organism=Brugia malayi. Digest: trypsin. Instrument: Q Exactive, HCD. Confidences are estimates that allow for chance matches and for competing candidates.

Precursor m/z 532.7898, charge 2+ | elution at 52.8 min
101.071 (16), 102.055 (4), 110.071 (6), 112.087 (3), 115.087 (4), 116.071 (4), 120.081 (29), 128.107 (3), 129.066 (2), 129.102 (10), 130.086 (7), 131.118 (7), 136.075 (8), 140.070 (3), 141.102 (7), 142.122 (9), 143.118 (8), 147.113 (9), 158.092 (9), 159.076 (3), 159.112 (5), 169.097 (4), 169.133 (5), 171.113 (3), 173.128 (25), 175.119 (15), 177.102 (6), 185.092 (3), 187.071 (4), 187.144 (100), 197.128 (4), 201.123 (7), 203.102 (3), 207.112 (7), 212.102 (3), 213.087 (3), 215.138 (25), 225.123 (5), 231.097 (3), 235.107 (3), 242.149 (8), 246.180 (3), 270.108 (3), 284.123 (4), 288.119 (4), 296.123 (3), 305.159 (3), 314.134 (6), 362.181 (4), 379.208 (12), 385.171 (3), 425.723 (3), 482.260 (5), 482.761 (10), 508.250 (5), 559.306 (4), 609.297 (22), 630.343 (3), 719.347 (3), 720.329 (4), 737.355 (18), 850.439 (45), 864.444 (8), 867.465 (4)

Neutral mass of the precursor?
1063.565 Da, from (m/z − 1.00728) × 2.

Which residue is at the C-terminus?
Arginine (R)

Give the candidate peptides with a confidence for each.
TILQTEGFR - 99%

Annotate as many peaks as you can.
101.07 is imm. Q, 102.06 is imm. E, 112.09 is imm. R-NH3, 120.08 is imm. F, 158.09 is y1-NH3+, 159.08 is internal-EG-CO, 175.12 is y1+, 187.07 is internal-EG, 187.14 is a2+, 197.13 is b2-H2O+, 203.10 is internal-TE-CO, 213.09 is internal-TE-H2O, 215.14 is b2+, 231.10 is internal-TE, 242.15 is internal-LQ, 270.11 is internal-TEG-H2O, 288.12 is internal-TEG, 362.18 is y3-NH3+, 379.21 is y3+, 425.72 is y7++, 508.25 is y4+, 609.30 is y5+, 719.35 is y6-H2O+, 720.33 is y6-NH3+, 737.36 is y6+, 850.44 is y7+

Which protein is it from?
Citrate transport protein (Bm13760, A0A0I9N888), residues 179 to 187.

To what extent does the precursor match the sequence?
Error in ppm: -1.1 (calculated m/z 532.7904).